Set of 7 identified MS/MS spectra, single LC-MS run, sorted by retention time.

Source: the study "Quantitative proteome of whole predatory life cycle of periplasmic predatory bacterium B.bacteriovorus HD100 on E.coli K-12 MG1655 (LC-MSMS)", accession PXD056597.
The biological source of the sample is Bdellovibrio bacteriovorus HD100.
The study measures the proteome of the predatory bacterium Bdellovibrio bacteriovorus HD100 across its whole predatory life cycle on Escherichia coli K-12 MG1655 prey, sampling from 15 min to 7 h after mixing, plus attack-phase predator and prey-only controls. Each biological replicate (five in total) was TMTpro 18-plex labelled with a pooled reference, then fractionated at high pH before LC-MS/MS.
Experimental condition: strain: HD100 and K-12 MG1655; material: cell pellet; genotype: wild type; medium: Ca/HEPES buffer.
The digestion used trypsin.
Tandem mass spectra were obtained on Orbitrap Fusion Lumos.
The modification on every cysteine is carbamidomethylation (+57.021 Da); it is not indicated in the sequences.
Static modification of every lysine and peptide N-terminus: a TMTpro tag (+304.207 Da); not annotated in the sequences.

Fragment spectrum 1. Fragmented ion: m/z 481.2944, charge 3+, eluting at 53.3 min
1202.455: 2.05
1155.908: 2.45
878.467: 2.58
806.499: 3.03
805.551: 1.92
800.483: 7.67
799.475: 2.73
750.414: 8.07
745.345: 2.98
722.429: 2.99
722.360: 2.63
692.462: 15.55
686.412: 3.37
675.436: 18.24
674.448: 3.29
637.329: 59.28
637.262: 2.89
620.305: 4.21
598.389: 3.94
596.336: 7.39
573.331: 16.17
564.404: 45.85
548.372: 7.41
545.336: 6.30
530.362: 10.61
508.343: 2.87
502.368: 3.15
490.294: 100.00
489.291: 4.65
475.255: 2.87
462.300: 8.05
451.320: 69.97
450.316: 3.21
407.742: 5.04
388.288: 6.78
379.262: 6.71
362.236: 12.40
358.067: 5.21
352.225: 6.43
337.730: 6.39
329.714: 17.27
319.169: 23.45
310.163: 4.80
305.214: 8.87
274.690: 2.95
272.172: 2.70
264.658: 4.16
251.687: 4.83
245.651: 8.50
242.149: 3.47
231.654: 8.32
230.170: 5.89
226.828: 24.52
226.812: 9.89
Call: GQM(ox)IQLK - very strong
Elemental formula: C51[13C]14H114N12[15N]4O17S
Cleavages seen: 6 of 6
Taxon: Bdellovibrio bacteriovorus
Annotation: IQ internal at 242.149 | whole tag at 305.214 | b1 at 362.236 | y1 at 451.320 | a2 at 462.300 | b2 at 490.294 | y2 at 564.404 | b3-CH4SO at 573.331 | b3-NH3 at 620.305 | b3 at 637.329 | y3-H2O at 674.448 | y3-NH3 at 675.436 | b4-CH4SO at 686.412 | y3 at 692.462 | b4 at 750.414 | y4 at 805.551 | b5 at 878.467

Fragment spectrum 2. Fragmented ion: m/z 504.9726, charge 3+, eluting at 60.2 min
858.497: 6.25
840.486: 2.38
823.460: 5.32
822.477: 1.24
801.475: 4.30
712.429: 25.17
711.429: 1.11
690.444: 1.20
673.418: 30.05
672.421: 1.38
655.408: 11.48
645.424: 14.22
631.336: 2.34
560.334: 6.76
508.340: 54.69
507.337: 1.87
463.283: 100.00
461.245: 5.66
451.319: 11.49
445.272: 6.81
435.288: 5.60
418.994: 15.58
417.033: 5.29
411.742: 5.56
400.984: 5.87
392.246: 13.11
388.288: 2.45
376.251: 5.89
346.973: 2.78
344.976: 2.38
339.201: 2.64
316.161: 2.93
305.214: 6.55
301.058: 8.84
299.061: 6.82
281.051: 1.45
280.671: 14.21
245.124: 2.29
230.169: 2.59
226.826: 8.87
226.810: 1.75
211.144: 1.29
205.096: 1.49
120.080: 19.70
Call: SAPIQGFGK - very strong
Elemental formula: C57[13C]14H115N13[15N]4O18
Cleavages seen: 8 of 8
Taxon: Bdellovibrio bacteriovorus
Annotation: imm F at 120.080 | GF internal at 205.096 | PI internal at 211.144 | whole tag at 305.214 | PIQ internal at 339.201 | b1 at 392.246 | a2 at 435.288 | b2-H2O at 445.272 | y1 at 451.319 | b2 at 463.283 | y2 at 508.340 | b3 at 560.334 | a4 at 645.424 | y3 at 655.408 | b4 at 673.418 | y4 at 712.429 | b5 at 801.475 | y5-NH3 at 823.460 | y5 at 840.486 | b6 at 858.497

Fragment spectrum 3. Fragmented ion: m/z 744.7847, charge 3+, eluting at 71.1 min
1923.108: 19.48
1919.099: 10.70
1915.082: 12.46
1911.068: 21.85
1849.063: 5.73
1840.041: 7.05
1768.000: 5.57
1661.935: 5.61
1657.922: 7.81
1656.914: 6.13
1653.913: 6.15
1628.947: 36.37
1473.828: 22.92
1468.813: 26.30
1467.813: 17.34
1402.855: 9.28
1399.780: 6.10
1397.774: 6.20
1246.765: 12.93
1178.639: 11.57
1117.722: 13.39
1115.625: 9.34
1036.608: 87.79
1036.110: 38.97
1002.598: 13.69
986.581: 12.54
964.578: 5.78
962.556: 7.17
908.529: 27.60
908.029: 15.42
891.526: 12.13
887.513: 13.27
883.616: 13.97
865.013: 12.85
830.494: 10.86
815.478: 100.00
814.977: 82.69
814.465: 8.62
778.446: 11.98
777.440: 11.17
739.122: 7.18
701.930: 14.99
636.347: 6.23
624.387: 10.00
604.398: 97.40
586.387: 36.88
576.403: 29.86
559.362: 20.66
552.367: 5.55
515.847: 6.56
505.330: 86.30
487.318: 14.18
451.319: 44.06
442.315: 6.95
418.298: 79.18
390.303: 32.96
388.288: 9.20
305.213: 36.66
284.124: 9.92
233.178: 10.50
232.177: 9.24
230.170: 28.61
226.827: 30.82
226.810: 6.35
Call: ISVPEGVESFKK - very strong
Elemental formula: C84[13C]21H173N17[15N]6O28
Cleavages seen: 10 of 11
Taxon: Bdellovibrio bacteriovorus
Annotation: PEG internal at 284.124 | whole tag at 305.213 | a1 at 390.303 | b1 at 418.298 | y2(2+) at 442.315 | y1 at 451.319 | b2-H2O at 487.318 | b2 at 505.330 | y3(2+) at 515.847 | y4(2+) at 559.362 | a3 at 576.403 | b3-H2O at 586.387 | b3 at 604.398 | y7(2+) at 701.930 | y9(2+) at 814.977 | y9(2+) 13C at 815.478 | b5 at 830.494 | y2 at 883.616 | b6 at 887.513 | y11(2+) at 908.029 | y11(2+) 13C at 908.529 | b7 at 986.581 | b8 at 1115.625 | y4 at 1117.722 | y5 at 1246.765 | y7 at 1402.855 | y9 at 1628.947

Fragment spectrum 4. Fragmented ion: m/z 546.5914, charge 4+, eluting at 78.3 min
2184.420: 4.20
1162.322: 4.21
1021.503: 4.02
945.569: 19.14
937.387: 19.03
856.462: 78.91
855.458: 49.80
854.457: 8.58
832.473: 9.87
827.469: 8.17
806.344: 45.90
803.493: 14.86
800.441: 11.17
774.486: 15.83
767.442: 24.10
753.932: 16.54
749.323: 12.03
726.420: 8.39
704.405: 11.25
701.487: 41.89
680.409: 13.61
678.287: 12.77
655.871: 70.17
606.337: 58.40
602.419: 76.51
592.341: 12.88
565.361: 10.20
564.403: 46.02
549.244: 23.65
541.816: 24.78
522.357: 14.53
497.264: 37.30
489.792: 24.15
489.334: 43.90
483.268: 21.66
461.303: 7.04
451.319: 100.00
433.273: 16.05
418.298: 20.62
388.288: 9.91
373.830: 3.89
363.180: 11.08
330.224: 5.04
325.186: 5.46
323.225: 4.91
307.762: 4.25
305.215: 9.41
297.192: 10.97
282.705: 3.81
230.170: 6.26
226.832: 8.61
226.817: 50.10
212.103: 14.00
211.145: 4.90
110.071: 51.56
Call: ASQLAGLHEVPVILK - very strong
Elemental formula: C88[13C]14H173N21[15N]4O26
Cleavages seen: 7 of 14
Taxon: Bdellovibrio bacteriovorus
Annotation: imm H at 110.071 | y2(2+) at 282.705 | whole tag at 305.215 | y1 at 451.319 | b8(2+) at 541.816 | y2 at 564.403 | b9(2+) at 606.337 | b10(2+) at 655.871 | b12(2+) at 753.932 | b7 at 945.569
Probably co-isolated: LALVMGAEGEGMR, 3+, precursor 546.63. Ions: y3 at 363.180 | b2 at 489.334 | y5 at 549.244 | b3 at 602.419 | y6 at 678.287 | b4 at 701.487 | y7 at 749.323 | y8 at 806.344 | y9 at 937.387

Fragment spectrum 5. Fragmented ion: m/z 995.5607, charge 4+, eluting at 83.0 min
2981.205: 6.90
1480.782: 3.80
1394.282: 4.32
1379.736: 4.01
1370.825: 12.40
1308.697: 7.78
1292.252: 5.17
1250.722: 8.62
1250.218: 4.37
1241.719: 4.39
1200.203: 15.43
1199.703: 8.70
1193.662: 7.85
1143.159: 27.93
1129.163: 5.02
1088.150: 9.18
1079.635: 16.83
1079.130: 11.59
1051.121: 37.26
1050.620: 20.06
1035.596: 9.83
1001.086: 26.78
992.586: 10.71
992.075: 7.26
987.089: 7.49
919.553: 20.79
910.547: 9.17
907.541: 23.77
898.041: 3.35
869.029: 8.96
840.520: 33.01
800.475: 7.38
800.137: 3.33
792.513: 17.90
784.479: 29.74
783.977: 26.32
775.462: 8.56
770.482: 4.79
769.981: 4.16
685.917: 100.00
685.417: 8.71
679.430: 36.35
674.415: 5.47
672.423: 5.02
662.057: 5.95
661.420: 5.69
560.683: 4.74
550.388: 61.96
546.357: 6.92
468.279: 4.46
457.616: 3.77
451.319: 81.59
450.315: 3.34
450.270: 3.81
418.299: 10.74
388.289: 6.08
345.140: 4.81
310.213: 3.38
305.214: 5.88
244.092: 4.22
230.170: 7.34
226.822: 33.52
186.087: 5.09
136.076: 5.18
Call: LQQTYKPVIGTYVGQITTADGTQDLEVK - very strong
Elemental formula: C160[13C]21H295N37[15N]6O55
Cleavages seen: 24 of 27
Taxon: Bdellovibrio bacteriovorus
Annotation: imm Y at 136.076 | GQ internal at 186.087 | QD internal at 244.092 | whole tag at 305.214 | PVI internal at 310.213 | TQD internal at 345.140 | b1 at 418.299 | y1 at 451.319 | PVIGT internal at 468.279 | b2 at 546.357 | y2 at 550.388 | y3-H2O at 661.420 | b3 at 674.415 | y3 at 679.430 | b6(2+) at 685.917 | b4 at 775.462 | b8(2+) at 783.977 | b8(2+) 13C at 784.479 | y4 at 792.513 | b9(2+) at 840.520 | b10(2+) at 869.029 | y5 at 907.541 | b11-H2O(2+) at 910.547 | b11(2+) at 919.553 | b12-H2O(2+) at 992.075 | b12-H2O(2+) 13C at 992.586 | b12(2+) at 1001.086 | y6 at 1035.596 | b13(2+) at 1050.620 | b13(2+) 13C at 1051.121 | b14(2+) at 1079.130 | b14(2+) 13C at 1079.635 | b15(2+) at 1143.159 | y8 at 1193.662 | b16(2+) at 1199.703 | b16(2+) 13C at 1200.203 | b17-NH3(2+) at 1241.719 | b17(2+) at 1250.218 | b17(2+) 13C at 1250.722 | y9 at 1308.697 | b6 at 1370.825 | y10 at 1379.736 | y11 at 1480.782

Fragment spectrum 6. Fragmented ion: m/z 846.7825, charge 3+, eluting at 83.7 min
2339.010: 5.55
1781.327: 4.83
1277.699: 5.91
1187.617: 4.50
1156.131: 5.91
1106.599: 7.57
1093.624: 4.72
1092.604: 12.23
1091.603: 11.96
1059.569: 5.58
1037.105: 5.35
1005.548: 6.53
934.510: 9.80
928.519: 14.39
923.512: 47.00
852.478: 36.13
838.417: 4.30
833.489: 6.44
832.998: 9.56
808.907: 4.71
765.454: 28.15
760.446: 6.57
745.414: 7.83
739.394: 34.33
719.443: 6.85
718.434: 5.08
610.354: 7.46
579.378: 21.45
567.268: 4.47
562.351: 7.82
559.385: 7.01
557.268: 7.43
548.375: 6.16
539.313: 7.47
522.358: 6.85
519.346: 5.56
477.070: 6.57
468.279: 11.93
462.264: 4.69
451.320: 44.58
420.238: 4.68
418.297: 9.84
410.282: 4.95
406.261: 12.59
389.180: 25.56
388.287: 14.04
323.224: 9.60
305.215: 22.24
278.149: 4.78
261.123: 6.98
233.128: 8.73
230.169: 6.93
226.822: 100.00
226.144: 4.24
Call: YAAELAPAPYQMYWQK - very strong
Elemental formula: C108[13C]14H178N22[15N]4O30S
Cleavages seen: 13 of 15
Taxon: Bdellovibrio bacteriovorus
Annotation: PY-CO internal at 233.128 | PY internal at 261.123 | whole tag at 305.215 | PYQ internal at 389.180 | y1 at 451.320 | b1 at 468.279 | b2 at 539.313 | PAPYQ internal at 557.268 | y2-NH3 at 562.351 | y2 at 579.378 | b3 at 610.354 | b4 at 739.394 | y3 at 765.454 | b5 at 852.478 | b6 at 923.512 | y4 at 928.519 | y5 at 1059.569 | b8 at 1091.603 | b8 13C at 1092.604 | y6 at 1187.617

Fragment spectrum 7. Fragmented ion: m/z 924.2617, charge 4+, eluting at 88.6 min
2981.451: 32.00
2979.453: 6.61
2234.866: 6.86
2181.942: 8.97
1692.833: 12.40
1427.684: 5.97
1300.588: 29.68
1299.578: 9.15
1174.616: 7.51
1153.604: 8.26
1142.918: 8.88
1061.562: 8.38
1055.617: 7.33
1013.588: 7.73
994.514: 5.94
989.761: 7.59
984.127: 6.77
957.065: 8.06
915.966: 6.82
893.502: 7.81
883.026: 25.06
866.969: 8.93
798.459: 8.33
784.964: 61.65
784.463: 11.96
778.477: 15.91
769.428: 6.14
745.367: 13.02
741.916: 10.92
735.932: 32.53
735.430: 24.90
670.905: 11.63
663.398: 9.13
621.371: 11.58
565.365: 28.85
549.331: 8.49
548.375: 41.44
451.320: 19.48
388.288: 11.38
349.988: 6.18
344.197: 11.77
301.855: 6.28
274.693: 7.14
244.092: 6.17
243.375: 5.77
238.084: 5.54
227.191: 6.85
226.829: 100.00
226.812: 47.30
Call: IFDEKVEVPVFLTQASQFNDGGVNK - strong
Elemental formula: C150[13C]21H268N34[15N]6O49
Cleavages seen: 9 of 24
Taxon: Bdellovibrio bacteriovorus
Annotation: PVF internal at 344.197 | y1 at 451.320 | b2 at 565.365 | b5(2+) at 621.371 | b6(2+) at 670.905 | b7(2+) at 735.430 | b7(2+) 13C at 735.932 | y5 at 778.477 | b8(2+) at 784.964 | b10(2+) at 883.026 | y6 at 893.502